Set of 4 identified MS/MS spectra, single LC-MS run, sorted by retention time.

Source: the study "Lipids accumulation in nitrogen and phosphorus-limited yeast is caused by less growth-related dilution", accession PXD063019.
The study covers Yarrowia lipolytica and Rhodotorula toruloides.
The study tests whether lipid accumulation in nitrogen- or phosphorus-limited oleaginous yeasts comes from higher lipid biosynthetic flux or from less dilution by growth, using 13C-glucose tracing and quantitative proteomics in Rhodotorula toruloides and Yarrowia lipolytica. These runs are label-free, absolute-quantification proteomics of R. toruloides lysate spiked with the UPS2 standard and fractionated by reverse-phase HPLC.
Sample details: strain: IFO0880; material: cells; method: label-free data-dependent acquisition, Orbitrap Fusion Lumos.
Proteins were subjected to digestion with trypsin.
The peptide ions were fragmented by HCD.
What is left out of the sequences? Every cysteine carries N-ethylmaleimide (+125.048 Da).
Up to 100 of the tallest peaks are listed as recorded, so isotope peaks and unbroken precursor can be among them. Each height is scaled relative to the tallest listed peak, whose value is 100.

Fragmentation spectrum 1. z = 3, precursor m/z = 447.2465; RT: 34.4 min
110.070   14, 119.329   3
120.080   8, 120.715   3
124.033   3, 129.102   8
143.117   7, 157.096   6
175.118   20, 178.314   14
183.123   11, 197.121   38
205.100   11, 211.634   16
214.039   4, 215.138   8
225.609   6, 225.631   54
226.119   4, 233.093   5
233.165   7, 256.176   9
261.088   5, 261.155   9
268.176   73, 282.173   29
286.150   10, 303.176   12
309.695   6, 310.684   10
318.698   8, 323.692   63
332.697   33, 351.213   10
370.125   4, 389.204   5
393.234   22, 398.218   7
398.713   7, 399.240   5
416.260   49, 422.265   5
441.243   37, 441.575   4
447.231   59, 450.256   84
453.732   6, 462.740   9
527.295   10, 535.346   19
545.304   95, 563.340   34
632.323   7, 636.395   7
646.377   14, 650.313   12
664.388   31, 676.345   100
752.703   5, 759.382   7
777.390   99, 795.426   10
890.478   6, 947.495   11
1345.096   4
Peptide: RVHGLTMELQR (99%)
Calculated mass: 1338.7190 Da
Order not fixed by the main ion series: R1-V2
Peak identities: 110.070: Imm-H, 120.080: b2-NH3++, 175.118: y1, 197.121: b3++, 205.100: internal TM-CO, 215.138: internal LT, 225.631: b4++, 233.093: internal TM, 256.176: b2, 261.088: internal ME, 282.173: b5++, 286.150: y2-NH3, 303.176: y2, 323.692: b6-H2O++, 332.697: b6++, 389.204: y6++, 393.234: b3, 398.218: b7++, 416.260: y3, 441.243: p-H2O+++, 441.575: p-H2O+++ 13C, 450.256: b4, 453.732: b8-H2O++, 462.740: b8++, 527.295: y4-H2O, 535.346: a5, 545.304: y4, 563.340: b5, 636.395: a6, 646.377: b6-H2O, 664.388: b6, 676.345: y5, 759.382: y6-H2O, 777.390: y6, 795.426: b7, 890.478: y7, 947.495: y8

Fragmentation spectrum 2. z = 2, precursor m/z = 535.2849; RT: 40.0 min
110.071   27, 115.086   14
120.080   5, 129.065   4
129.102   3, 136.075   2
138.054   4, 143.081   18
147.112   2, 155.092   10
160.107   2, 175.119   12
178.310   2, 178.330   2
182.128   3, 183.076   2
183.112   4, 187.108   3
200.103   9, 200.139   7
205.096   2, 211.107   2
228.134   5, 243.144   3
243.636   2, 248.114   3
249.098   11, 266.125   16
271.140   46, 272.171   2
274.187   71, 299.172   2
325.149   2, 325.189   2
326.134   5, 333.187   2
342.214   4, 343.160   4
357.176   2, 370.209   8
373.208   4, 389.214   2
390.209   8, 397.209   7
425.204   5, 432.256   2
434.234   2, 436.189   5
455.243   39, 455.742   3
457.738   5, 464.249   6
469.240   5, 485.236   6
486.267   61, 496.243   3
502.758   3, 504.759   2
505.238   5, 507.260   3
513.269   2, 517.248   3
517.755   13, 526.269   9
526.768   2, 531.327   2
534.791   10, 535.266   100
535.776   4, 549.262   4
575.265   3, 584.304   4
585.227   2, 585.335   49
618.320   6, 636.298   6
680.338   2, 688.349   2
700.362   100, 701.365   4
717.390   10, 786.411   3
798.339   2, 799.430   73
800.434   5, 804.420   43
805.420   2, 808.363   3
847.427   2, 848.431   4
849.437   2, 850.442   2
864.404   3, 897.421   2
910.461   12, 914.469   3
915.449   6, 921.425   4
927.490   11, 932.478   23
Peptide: AAQVDVPDVR (99%)
Calculated mass: 1068.5564 Da
Order not fixed by the main ion series: none
Peak identities: 115.086: a2, 143.081: b2, 175.119: y1, 200.103: internal AQ, 200.139: internal QV-CO, 228.134: internal QV, 243.144: a3, 271.140: b3, 274.187: y2, 299.172: internal AQV, 342.214: a4, 343.160: internal QVD, 370.209: b4, 389.214: y3, 455.243: y8-H2O++, 455.742: y8-H2O++ 13C, 464.249: y8++, 469.240: y4-NH3, 485.236: b5, 486.267: y4, 584.304: b6, 585.335: y5, 700.362: y6, 701.365: y6 13C, 799.430: y7, 800.434: y7 13C, 910.461: y8-NH3, 927.490: y8

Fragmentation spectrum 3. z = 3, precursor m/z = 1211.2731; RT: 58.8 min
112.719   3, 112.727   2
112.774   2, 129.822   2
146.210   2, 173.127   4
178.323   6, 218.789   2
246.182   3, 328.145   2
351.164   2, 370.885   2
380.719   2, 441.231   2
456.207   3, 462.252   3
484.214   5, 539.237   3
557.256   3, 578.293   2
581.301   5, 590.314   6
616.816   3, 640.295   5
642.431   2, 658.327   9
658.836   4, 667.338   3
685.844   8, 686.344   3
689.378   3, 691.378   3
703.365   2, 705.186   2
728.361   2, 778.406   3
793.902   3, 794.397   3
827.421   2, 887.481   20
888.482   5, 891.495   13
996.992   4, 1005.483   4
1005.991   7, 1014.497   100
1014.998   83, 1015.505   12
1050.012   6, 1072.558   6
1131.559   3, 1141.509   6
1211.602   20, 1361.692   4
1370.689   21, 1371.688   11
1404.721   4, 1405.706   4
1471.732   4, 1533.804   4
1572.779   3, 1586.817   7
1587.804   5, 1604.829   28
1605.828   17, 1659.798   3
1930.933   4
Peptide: SIPTELHLPSSAQATAPPSSSTTPNSGQPTVQSEVK (90%)
Calculated mass: 3630.8013 Da
Order not fixed by the main ion series: S1-H7, P9-Q13, A14-T15, P18-S20, P24-S26, G27-Q28, P29-T30, S33-E34, V35-K36
Peak identities: 173.127: a2, 246.182: y2, 441.231: internal IPTE, 456.207: internal PPSSS, 462.252: y4, 484.214: internal PNSGQ, 557.256: internal PPSSST, 578.293: internal PTELH, 590.314: y5, 685.844: y13++, 686.344: y13++ 13C, 689.378: y6, 691.378: internal PTELHL, 778.406: b7, 793.902: b16-H2O++, 794.397: b16-H2O++ 13C, 887.481: y8, 888.482: y8 13C, 891.495: b8, 1005.483: y20-H2O++, 1005.991: y20-NH3++, 1014.497: y20++, 1014.998: y20++ 13C, 1015.505: y20++ 13C2, 1050.012: y21++, 1072.558: y10, 1131.559: b23++, 1361.692: b13, 1370.689: y13, 1371.688: y13 13C, 1471.732: y14, 1533.804: b15, 1572.779: y15, 1586.817: b16-H2O, 1604.829: b16, 1605.828: b16 13C, 1659.798: y16, 1930.933: y19

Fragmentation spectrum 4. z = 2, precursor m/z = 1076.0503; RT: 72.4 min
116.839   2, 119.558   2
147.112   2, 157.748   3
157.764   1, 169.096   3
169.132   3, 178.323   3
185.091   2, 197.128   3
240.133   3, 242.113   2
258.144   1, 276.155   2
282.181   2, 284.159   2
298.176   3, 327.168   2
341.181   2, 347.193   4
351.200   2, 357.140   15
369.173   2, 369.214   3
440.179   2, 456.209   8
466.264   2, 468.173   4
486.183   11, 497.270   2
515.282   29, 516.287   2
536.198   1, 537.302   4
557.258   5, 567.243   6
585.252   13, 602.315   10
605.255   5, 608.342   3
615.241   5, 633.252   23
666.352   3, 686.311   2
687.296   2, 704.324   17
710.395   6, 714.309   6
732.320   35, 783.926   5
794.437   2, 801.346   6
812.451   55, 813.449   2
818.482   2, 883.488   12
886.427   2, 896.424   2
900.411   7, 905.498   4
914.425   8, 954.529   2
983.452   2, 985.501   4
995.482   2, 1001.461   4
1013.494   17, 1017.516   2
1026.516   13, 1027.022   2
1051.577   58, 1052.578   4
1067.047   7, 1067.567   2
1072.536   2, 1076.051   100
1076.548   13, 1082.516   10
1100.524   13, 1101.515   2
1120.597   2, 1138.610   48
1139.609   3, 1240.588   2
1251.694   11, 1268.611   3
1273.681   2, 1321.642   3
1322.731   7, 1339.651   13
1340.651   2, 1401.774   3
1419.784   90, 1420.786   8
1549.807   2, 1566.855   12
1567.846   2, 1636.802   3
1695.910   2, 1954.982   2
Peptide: VPSGDEFPALSPAAPLSPAAEK (99%)
Calculated mass: 2150.0895 Da
Order not fixed by the main ion series: P15-L16, P18-A19
Peak identities: 147.112: y1, 169.096: internal PA, 169.132: a2, 185.091: internal PS, 197.128: b2, 240.133: internal PAA, 242.113: internal PSG, 258.144: y2-H2O, 276.155: y2, 282.181: internal PAL, 284.159: b3, 298.176: internal LSP, 327.168: internal SPAA, 341.181: b4, 347.193: y3, 357.140: internal PSGD, 369.214: internal PALS, 456.209: b5, 466.264: internal PALSP, 486.183: internal PSGDE, 497.270: y5-H2O, 515.282: y5, 516.287: y5 13C, 537.302: internal PALSPA, 557.258: a6, 567.243: b6-H2O, 585.252: b6, 602.315: y6, 633.252: internal PSGDEF, 704.324: a7, 710.395: y15++, 714.309: b7-H2O, 732.320: b7, 783.926: y16++, 794.437: y8-H2O, 812.451: y8, 813.449: y8 13C, 883.488: y9, 900.411: b9, 954.529: y10, 985.501: a10, 995.482: b10-H2O, 1013.494: b10, 1017.516: y21-H2O++, 1026.516: y21++, 1027.022: y21++ 13C, 1051.577: y11, 1052.578: y11 13C, 1067.047: p-H2O++, 1072.536: a11, 1076.051: p++, 1076.548: p++ 13C, 1082.516: b11-H2O, 1100.524: b11, 1120.597: y12-H2O, 1138.610: y12, 1139.609: y12 13C, 1251.694: y13, 1268.611: b13, 1321.642: b14-H2O, 1322.731: y14, 1339.651: b14, 1340.651: b14 13C, 1401.774: y15-H2O, 1419.784: y15, 1420.786: y15 13C, 1566.855: y16, 1567.846: y16 13C, 1954.982: y20